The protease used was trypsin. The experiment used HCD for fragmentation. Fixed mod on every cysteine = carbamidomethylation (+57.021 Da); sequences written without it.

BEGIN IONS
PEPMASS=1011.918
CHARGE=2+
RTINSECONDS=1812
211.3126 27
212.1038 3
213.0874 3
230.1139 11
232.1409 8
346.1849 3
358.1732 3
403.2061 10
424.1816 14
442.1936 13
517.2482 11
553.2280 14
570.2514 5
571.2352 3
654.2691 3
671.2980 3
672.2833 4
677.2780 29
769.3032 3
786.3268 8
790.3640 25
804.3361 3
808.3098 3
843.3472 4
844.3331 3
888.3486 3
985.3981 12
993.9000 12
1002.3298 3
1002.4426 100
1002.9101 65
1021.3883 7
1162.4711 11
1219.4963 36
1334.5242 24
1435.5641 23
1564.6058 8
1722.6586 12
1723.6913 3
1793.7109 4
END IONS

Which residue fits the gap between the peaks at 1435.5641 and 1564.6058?
Gap of 129.0417 observed, consistent with residue mass 129.0426 for glutamate (E).

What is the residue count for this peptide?
Peptide length = 19 residues.

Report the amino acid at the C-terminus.
Residue: arginine (R).

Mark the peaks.
1002.4426 y9
1002.9101 precursor-H2O 2+
1219.4963 y11
677.2780 y6
790.3640 y7
1334.5242 y12
1435.5641 y13
442.1936 b5-NH3
517.2482 y5
1162.4711 y10
230.1139 b2
403.2061 y4
232.1409 y2
786.3268 b8-H2O
1564.6058 y14
1021.3883 b10
570.2514 b6-H2O
843.3472 b9-H2O
672.2833 b7-NH3
1793.7109 y17
571.2352 b6-NH3
358.1732 b4
844.3331 b9-NH3
804.3361 b8
213.0874 b2-NH3
212.1038 b2-H2O
346.1849 y3
671.2980 b7-H2O

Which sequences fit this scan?
QTAGTETDGCPDLCNGNGR
Confidence: 0.99